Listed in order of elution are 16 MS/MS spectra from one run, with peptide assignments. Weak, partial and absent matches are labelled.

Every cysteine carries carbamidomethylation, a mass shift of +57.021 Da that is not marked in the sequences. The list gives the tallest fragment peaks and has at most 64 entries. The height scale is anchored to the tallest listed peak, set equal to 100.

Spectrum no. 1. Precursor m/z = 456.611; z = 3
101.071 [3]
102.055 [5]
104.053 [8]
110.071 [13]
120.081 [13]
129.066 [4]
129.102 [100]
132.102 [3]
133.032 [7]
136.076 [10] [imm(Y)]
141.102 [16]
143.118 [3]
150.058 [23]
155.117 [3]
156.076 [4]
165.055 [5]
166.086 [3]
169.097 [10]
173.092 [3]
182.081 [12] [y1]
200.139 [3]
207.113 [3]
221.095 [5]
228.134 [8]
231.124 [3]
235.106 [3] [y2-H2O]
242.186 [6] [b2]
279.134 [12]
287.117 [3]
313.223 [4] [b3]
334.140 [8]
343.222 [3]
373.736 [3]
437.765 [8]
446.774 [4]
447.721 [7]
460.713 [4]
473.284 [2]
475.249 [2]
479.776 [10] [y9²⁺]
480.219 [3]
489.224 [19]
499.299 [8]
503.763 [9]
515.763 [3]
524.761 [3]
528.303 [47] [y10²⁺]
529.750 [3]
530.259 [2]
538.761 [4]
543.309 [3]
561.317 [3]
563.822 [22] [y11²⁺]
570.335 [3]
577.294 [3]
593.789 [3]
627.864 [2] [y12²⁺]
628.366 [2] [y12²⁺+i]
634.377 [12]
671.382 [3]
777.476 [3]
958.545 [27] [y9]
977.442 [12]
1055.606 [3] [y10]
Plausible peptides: {"LKAPPARPVKGAY": "very likely, 90%"}
Calculated monoisotopic mass: 1366.8085 Da | Explained intensity: 27% | From protein: KH domain-containing, RNA-binding, signal transduction-associated protein 1 (KHDRBS1, Q07666) | Order not fixed by the main ion series: P5-A12

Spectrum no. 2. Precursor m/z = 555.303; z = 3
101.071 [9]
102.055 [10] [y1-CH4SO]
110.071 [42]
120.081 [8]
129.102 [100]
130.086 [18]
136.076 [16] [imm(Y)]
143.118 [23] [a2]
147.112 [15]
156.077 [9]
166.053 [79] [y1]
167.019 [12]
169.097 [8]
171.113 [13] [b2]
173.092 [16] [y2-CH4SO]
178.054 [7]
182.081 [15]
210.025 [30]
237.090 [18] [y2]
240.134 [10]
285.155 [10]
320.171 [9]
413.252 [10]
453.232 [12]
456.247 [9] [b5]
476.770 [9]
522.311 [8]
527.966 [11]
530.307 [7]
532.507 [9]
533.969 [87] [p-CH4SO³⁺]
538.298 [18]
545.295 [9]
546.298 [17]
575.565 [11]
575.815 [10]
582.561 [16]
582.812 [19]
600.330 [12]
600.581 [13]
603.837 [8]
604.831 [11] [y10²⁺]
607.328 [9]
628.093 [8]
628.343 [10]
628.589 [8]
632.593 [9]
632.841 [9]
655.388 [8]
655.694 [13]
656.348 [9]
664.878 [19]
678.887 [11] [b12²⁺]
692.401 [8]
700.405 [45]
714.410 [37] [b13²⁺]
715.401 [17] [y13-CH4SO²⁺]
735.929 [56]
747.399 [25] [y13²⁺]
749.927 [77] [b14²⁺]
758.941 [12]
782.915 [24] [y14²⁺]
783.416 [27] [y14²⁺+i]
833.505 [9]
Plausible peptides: {"VAGIDRYPRKVTAAM(ox)": "very likely, 90%"}
Calculated monoisotopic mass: 1662.8876 Da | Explained intensity: 41% | From protein: Large ribosomal subunit protein eL27 (RPL27, P61353) | Order not fixed by the main ion series: G3-D5, R6-T12

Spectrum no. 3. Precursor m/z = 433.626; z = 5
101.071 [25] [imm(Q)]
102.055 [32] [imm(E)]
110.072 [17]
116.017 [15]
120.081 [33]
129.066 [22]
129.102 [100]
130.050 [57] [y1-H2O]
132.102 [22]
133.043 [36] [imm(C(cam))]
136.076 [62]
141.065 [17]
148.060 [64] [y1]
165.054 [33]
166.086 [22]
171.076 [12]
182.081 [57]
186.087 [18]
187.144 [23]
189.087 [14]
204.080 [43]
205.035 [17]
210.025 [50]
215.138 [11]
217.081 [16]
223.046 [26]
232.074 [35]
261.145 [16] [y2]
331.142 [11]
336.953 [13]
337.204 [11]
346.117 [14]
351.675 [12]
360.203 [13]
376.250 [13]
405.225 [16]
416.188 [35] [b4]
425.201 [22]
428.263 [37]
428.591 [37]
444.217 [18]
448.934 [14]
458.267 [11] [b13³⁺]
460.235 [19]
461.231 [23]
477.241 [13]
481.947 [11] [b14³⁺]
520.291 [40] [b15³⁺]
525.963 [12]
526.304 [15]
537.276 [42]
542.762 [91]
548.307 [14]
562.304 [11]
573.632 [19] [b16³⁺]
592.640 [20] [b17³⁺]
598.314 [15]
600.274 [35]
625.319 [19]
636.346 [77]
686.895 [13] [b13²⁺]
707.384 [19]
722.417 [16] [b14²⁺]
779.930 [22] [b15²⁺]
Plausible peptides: {"GSRN(deam)GKTSKKITIADCGQLE": "likely, 80%"}

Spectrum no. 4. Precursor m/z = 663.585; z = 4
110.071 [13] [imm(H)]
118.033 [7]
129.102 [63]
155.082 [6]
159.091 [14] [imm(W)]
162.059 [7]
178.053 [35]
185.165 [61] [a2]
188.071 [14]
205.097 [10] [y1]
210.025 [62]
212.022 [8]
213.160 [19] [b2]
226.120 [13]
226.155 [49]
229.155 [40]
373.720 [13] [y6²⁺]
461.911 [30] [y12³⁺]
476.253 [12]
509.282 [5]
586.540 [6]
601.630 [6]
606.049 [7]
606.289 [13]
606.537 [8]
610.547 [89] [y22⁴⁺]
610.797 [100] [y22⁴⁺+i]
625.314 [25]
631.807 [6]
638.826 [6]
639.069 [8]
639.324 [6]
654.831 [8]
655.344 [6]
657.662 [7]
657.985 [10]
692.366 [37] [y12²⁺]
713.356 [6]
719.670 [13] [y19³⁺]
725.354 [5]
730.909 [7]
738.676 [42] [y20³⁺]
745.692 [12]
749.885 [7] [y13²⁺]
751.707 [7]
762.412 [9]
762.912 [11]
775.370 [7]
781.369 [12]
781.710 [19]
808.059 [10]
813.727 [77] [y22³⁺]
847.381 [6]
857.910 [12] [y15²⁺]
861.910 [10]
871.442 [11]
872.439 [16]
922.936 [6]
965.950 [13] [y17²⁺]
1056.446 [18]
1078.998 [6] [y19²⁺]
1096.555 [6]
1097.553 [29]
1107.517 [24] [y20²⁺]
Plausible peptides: {"VLPKGPESESEDHRASGEVRTGKW": "very likely, 90%"}
Calculated monoisotopic mass: 2650.3099 Da | Explained intensity: 47% | From protein: DNA-dependent protein kinase catalytic subunit (PRKDC, P78527) | Order not fixed by the main ion series: V1-L2, P3-K4, P6-E7, S8-E9, S10-E11, H13-E18, V19-K23

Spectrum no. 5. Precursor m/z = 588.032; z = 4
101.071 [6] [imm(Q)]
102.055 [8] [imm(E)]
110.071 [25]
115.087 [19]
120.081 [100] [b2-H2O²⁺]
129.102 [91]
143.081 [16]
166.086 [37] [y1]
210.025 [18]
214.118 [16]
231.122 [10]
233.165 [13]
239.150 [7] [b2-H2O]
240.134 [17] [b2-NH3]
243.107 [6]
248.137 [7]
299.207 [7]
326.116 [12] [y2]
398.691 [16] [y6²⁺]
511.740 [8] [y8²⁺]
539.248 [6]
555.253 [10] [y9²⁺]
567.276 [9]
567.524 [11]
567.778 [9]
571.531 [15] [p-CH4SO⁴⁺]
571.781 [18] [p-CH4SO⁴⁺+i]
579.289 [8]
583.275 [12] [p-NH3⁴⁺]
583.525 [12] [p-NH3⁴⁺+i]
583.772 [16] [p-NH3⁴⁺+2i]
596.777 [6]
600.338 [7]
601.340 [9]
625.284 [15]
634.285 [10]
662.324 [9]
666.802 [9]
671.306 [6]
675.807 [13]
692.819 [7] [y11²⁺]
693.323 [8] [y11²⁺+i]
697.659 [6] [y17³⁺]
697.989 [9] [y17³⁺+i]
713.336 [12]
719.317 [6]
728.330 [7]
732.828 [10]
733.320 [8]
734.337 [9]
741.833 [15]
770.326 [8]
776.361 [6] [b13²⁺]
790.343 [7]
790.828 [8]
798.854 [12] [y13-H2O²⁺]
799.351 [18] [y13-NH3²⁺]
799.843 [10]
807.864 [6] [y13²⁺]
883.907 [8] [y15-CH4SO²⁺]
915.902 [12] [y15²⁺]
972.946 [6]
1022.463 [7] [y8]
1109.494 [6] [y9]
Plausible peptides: {"KQFLSETEKM(ox)SPEDRAKCF at M+2": "near certain, 99%"}
Calculated monoisotopic mass: 2346.0984 Da | Explained intensity: 46% | From protein: Ubiquitin carboxyl-terminal hydrolase isozyme L1 (UCHL1, P09936) | Order not fixed by the main ion series: K1-Q2, F3-L4, S5-E6, T7-E8, K9-M10, P12-E13, D14-K17

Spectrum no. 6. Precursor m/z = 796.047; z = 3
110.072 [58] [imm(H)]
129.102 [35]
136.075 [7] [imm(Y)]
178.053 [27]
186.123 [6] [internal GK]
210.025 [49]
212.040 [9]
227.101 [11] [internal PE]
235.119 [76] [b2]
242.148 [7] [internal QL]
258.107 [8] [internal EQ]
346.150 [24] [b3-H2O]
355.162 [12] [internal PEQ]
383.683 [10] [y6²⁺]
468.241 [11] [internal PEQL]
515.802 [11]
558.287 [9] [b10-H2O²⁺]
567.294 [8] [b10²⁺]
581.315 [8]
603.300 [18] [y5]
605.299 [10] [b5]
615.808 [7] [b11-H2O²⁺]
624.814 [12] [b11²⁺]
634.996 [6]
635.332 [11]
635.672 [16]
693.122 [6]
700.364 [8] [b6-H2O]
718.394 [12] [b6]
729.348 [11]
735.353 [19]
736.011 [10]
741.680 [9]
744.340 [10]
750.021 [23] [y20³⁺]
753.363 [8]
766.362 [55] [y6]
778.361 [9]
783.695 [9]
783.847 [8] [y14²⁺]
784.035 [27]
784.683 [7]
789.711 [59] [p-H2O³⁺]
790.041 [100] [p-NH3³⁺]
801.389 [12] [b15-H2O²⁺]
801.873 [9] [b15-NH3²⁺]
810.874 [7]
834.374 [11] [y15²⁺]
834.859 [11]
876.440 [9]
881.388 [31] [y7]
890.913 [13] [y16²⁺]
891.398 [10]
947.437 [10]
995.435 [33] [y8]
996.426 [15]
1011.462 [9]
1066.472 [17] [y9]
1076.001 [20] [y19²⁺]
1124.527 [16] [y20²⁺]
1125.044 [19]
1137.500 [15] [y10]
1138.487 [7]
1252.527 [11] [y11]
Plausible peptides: {"HPEQLITGKEDAANN(deam)YARGHY at M+1": "very likely, 85%"}
Calculated monoisotopic mass: 2384.1145 Da | Explained intensity: 66% | Order not fixed by the main ion series: E3-L5, G8-E10, A17-Y21

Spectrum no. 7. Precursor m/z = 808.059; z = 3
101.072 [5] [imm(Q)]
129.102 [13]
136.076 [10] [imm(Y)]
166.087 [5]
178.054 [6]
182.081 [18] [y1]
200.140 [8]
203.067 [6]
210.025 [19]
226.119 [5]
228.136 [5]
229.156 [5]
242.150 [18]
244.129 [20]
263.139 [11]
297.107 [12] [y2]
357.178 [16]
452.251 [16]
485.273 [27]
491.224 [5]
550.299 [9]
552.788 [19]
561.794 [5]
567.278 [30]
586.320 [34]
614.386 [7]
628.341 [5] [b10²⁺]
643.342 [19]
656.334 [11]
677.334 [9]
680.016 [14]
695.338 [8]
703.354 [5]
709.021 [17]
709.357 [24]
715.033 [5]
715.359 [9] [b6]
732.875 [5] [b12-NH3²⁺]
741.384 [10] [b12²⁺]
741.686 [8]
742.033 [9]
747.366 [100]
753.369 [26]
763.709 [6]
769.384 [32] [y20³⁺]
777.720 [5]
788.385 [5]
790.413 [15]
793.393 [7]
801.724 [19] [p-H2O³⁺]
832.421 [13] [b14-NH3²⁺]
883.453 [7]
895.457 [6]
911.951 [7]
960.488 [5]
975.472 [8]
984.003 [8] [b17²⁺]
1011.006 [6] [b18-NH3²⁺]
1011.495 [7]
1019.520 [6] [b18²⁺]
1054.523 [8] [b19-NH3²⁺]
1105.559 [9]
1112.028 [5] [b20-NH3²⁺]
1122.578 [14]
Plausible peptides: {"DACRVIRERVPEAQTGQASDY at M+1": "very likely, 90%"}
Calculated monoisotopic mass: 2420.1503 Da | Explained intensity: 21% | From protein: Talin-2 (TLN2, Q9Y4G6) | Order not fixed by the main ion series: A2-I6, R7-V10, P11-E12, A13-Q17

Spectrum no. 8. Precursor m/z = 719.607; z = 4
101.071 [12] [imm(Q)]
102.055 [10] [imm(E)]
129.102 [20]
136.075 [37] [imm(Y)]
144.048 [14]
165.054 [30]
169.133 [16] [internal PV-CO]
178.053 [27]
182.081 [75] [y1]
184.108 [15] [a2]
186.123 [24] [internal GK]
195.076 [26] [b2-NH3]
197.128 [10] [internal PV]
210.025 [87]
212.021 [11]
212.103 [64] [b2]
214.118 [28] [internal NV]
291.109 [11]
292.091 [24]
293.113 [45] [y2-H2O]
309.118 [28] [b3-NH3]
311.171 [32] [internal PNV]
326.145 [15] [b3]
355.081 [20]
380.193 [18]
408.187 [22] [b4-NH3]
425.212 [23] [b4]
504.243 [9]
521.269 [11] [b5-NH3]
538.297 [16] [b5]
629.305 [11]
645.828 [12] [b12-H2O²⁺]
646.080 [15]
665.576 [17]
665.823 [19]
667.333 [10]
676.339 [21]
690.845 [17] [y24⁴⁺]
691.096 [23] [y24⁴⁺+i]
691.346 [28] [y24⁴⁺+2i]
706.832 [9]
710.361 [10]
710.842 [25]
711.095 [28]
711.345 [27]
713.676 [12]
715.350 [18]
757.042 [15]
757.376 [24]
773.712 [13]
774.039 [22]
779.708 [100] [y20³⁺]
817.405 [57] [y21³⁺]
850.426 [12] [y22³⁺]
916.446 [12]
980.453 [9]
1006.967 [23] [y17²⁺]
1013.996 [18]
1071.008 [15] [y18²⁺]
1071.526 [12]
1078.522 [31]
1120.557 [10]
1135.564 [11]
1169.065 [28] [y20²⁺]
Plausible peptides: {"NPNVLPVQCTGKRDEDKDKVGNVEY at M+1": "very likely, 90%"}
Calculated monoisotopic mass: 2873.3978 Da | Explained intensity: 55% | From protein: Sodium/potassium-transporting ATPase subunit beta-1 (ATP1B1, P05026) | Order not fixed by the main ion series: P6-V7, C9-E24

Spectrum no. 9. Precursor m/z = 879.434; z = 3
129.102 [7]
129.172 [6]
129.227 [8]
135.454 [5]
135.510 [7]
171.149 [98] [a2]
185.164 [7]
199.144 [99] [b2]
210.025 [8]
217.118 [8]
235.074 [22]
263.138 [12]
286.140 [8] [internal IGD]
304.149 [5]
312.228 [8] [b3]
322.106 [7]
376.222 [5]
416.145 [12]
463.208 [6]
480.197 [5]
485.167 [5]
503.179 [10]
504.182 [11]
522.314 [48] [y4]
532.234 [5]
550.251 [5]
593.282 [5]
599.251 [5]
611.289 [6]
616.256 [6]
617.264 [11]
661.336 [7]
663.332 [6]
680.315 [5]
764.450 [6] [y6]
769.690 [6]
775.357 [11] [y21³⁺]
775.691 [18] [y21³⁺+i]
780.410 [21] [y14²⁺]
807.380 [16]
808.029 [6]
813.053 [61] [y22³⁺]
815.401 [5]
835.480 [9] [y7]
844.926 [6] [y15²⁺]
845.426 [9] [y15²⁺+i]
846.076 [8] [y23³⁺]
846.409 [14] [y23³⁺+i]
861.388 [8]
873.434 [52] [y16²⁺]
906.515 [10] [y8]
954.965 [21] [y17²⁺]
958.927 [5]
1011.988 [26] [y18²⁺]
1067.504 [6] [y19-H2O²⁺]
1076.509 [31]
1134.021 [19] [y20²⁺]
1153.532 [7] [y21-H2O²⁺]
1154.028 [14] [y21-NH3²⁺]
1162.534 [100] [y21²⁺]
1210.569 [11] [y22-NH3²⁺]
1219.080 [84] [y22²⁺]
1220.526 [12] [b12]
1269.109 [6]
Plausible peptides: {"VVIGDENYGEGSSREHAALEPRHL at M+1": "near certain, 99%"}
Calculated monoisotopic mass: 2634.2786 Da | Explained intensity: 72% | From protein: Aconitate hydratase, mitochondrial (ACO2, Q99798) | Order not fixed by the main ion series: D5-E6, G11-S12, S13-H16, L19-E20, P21-L24

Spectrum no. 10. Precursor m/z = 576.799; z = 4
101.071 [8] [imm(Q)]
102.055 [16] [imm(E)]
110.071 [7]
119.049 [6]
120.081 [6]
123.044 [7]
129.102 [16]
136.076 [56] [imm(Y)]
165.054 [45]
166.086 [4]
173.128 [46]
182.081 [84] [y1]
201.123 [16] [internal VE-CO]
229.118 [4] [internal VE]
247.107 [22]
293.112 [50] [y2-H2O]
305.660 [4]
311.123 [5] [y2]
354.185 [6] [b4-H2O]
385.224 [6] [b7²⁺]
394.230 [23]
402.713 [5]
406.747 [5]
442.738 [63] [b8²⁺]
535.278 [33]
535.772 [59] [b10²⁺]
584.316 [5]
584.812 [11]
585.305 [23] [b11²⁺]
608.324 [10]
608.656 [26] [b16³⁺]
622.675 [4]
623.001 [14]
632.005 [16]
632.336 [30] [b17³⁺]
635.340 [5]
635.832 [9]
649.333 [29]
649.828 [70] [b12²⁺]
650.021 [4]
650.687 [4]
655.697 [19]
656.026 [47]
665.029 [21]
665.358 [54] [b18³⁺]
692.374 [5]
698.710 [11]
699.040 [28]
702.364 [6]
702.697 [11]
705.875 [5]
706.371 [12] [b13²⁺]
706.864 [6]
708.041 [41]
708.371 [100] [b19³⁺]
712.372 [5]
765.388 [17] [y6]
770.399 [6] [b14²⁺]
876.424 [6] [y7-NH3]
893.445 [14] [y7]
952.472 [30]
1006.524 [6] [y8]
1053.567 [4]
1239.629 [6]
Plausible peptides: {"RAGSQLRN(deam)ADVELQQRAVEY": "very likely, 95%"}
Calculated monoisotopic mass: 2303.1618 Da | Explained intensity: 56% | From protein: AP-2 complex subunit alpha-1 (AP2A1, O95782) | Order not fixed by the main ion series: R1-R7, A9-D10, Q15-R16

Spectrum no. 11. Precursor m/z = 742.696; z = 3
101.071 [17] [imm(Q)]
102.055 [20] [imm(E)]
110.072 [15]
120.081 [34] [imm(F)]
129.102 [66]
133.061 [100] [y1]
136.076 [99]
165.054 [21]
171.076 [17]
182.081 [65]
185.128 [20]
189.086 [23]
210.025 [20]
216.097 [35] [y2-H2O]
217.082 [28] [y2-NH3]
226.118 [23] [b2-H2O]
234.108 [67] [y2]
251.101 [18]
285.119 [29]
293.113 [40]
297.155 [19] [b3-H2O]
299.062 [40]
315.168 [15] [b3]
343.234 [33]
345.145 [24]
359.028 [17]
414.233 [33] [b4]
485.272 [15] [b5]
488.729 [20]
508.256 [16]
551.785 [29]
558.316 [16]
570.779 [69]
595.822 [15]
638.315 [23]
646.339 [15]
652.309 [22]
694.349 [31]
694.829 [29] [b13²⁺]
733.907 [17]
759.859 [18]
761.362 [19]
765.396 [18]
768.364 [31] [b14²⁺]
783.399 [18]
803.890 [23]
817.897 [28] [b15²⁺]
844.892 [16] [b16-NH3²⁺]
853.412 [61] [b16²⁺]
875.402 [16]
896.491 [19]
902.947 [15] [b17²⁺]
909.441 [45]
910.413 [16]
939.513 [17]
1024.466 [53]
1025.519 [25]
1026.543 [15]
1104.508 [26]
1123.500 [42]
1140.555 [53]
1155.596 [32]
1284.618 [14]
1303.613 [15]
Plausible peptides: {"DKAVATGKMDENQFVAVTSTN": "near certain, 99%"}
Calculated monoisotopic mass: 2225.0634 Da | Explained intensity: 31% | Order not fixed by the main ion series: D1-A3, T6-Q13, T18-S19

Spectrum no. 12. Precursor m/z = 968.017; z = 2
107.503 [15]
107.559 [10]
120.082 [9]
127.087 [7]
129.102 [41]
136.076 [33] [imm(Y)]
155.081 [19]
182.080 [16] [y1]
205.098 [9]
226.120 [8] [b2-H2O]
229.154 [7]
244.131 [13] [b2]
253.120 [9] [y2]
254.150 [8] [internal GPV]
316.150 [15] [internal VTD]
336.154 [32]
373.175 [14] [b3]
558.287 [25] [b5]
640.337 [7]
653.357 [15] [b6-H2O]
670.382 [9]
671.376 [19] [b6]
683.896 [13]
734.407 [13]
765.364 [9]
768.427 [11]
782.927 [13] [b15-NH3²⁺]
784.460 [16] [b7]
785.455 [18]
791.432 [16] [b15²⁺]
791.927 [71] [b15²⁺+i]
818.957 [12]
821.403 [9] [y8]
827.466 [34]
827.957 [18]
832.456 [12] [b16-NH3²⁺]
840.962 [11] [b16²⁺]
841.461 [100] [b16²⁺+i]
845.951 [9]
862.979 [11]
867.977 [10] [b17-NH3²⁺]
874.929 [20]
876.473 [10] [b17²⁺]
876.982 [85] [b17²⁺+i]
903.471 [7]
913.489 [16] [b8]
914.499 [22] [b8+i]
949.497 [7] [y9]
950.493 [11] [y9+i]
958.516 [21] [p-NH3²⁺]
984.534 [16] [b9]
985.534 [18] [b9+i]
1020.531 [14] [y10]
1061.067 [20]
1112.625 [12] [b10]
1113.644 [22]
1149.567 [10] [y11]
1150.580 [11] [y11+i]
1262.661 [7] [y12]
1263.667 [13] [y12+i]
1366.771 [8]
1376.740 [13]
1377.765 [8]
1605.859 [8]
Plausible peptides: {"KDEGKLLEAKGPVTDVAY at M+2": "near certain, 99%"}
Calculated monoisotopic mass: 1932.0204 Da | Explained intensity: 63% | From protein: WD repeat-containing protein 1 (WDR1, O75083) | Order not fixed by the main ion series: K1-D2, G4-K5, G11-D15

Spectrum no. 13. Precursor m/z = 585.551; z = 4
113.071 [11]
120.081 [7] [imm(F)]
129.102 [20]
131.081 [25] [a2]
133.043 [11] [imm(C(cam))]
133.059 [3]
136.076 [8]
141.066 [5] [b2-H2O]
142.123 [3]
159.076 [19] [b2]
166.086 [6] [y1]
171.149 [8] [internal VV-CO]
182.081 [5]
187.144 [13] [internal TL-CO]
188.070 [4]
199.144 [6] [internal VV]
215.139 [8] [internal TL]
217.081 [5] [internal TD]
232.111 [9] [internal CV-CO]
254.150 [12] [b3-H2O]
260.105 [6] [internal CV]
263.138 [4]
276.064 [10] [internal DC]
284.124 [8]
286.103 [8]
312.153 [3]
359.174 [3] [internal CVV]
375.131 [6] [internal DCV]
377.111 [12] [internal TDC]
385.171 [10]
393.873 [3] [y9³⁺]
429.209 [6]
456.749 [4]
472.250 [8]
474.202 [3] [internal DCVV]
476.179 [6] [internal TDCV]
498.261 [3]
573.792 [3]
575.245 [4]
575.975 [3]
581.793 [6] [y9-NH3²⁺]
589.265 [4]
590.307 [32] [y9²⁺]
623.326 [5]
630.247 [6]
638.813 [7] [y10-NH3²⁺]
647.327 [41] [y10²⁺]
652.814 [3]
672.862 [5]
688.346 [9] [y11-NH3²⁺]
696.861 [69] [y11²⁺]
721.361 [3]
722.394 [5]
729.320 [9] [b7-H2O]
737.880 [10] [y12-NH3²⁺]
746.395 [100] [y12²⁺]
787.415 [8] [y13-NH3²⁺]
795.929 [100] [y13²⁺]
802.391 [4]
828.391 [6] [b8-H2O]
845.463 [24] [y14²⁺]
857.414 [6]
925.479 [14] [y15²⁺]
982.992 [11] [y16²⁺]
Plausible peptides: {"GTLTDCVVVVNPQTKRSRCF at M+2": "near certain, 99%"}
Calculated monoisotopic mass: 2336.1729 Da | Explained intensity: 79% | From protein: Heterogeneous nuclear ribonucleoprotein A0 (HNRNPA0, Q13151) | Order not fixed by the main ion series: G1-T2, L3-T4, P12-C19

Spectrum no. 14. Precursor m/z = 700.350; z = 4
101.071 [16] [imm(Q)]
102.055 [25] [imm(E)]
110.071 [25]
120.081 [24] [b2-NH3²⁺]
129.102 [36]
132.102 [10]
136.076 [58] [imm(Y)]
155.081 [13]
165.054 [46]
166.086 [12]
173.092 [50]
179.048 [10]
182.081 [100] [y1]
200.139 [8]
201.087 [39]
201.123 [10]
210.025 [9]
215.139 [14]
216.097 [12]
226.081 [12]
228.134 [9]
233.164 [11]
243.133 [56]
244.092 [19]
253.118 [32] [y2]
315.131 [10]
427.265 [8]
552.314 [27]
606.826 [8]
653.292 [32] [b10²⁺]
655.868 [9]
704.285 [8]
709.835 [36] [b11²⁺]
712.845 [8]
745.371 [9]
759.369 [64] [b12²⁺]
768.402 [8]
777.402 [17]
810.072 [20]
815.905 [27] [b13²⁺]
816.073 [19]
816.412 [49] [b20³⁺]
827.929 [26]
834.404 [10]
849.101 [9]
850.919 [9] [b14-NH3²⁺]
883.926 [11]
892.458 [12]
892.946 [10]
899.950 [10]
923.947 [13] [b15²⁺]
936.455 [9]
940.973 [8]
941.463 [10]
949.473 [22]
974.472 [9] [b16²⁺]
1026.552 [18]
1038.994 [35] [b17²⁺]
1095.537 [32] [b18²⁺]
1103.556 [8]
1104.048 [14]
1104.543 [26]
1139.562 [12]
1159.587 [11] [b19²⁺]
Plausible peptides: {"RVEYQEDRNDLVISETELKQ(deam)VAY": "likely, 75%", "RVEYQEDRNDLVISETELKQVAY at M+1": "long shot, 15%"}
Either deamidation, or the instrument picked a heavier isotope.
From protein: Adenylyl cyclase-associated protein 2 (CAP2, P40123)

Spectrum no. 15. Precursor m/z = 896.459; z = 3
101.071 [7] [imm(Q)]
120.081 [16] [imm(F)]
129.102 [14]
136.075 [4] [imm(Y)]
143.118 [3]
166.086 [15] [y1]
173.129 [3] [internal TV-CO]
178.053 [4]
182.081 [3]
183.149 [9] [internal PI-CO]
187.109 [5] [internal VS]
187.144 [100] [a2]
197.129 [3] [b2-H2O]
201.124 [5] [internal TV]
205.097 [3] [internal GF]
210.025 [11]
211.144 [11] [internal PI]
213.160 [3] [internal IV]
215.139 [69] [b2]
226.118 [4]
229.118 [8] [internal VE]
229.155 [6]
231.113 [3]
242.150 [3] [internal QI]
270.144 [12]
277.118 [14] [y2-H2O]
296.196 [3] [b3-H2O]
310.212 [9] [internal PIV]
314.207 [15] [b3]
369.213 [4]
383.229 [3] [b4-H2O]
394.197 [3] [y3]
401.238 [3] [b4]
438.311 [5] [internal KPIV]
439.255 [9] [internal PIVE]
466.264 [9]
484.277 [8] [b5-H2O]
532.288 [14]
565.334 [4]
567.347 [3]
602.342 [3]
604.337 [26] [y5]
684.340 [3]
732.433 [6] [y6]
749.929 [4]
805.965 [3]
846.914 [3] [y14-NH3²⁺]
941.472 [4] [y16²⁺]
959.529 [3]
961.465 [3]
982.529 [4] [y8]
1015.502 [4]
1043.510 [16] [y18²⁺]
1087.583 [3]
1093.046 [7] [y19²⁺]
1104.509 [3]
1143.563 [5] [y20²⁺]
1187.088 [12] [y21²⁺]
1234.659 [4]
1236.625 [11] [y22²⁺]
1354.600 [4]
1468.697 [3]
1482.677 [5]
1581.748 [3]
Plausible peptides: {"TIVSTVGFGDQINKEDSYKPIVEF at M+1": "very likely, 90%"}
Calculated monoisotopic mass: 2685.3538 Da | Explained intensity: 75% | From protein: Septin-6 (SEPTIN6, Q14141) | Order not fixed by the main ion series: T1-I2, G7-F8, G9-D16, S17-Y18, P20-I21, V22-E23

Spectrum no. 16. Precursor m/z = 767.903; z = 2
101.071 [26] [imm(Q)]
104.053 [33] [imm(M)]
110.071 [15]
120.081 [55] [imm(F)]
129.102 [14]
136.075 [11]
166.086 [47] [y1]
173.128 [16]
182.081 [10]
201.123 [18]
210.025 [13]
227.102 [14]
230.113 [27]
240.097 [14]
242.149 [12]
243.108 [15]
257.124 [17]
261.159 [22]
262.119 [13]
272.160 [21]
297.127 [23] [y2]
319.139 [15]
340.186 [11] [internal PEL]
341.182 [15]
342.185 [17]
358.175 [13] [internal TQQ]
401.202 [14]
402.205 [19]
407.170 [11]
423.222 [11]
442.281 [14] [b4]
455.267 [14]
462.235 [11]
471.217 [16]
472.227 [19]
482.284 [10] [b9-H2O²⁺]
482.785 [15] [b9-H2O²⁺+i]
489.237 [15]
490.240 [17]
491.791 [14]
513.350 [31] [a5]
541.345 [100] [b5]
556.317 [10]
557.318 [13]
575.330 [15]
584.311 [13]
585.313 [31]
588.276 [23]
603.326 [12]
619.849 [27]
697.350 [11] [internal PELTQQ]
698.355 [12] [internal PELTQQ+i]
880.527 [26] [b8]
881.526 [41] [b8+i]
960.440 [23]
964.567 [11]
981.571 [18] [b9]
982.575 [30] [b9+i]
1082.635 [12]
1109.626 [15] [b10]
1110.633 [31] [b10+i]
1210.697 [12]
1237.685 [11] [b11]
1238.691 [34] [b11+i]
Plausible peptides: {"RALTVPELTQQMF at M+1": "toss-up, 50%", "RALTVPELTQ(deam)QMF": "long shot, 25%", "RALTVPELTQQ(deam)MF": "long shot, 10%"}

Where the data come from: The biological source of the sample is Homo sapiens. Proteins were digested with chymotrypsin. Fragmentation: HCD; instrument: Q Exactive Plus.